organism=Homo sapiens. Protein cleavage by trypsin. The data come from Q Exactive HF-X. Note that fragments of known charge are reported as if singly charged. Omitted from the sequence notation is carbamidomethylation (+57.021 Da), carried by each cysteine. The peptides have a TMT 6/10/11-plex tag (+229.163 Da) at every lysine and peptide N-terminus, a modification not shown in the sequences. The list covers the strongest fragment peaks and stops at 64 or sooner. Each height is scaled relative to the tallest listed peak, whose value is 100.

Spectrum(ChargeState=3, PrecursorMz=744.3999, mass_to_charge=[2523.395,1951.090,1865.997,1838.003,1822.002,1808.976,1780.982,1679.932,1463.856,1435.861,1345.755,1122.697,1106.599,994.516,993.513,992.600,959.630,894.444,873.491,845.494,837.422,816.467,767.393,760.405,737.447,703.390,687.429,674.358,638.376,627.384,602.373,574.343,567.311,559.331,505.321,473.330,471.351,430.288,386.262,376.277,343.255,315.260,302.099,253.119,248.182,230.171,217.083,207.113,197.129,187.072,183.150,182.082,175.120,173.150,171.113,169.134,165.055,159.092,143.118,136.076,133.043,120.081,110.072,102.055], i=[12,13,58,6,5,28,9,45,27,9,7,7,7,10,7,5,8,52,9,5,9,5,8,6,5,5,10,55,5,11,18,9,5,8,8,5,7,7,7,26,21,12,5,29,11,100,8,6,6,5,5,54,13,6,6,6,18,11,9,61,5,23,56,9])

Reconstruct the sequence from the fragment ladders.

Since the precursor at m/z 744.3999 has charge 3+, its neutral mass is 2230.178 Da.

b ions, from the N-terminus, starting at a proton (1.007):
b1 343.255: +342.248 = L/I with the terminal +229.16
b2 430.288: +87.033 = S
b3 559.331: +129.043 = E
b4 674.358: +115.027 = D
b5 837.422: +163.064 = Y
b6 894.444: +57.022 = G
b7 993.513: +99.069 = V
b8 1106.599: +113.086 = L/I
b9 1463.856: +357.257 = K(+229.16)
b11 1679.932: +216.076 = a gap consistent with D + T, or E + S
b12 1808.976: +129.044 = E
b13 1865.997: +57.021 = G
Remaining mass between the last b ion and MH+ - H2O: 347.18 = a gap, left open

What the steps support is LSEDYGVLK[216.076 Da]EG[347.18 Da]; they leave the rest open. Leu and Ile weigh the same, so both are written L.

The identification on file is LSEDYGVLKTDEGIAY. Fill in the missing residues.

The gap of 216.076 is TD, calculated 216.075.
The gap of 347.18 is IAY, calculated 347.185.
Calculated mass 2230.177 Da; observed 2230.178 Da.

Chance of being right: 0.99
Ion assignments:
y1+	182.082
y2+	253.119
b1+	343.255
b2+	430.288
b3+	559.331
b4+	674.358
b5+	837.422
b6+	894.444
b7+	993.513
b8+	1106.599
b9+	1463.856
b11+	1679.932
b12+	1808.976
b13+	1865.997
a1+	315.260
a9+	1435.861
a12+	1780.982
a13+	1838.003
int. GI-CO	143.118
int. GI	171.113
int. EG	187.072
int. SE	217.083
int. DEG	302.099
int. LK	471.351
int. KTD	574.343
int. LKTD	687.429
int. KTDE	703.390
Imm-E	102.055
Imm-Y	136.076
intact tag	230.171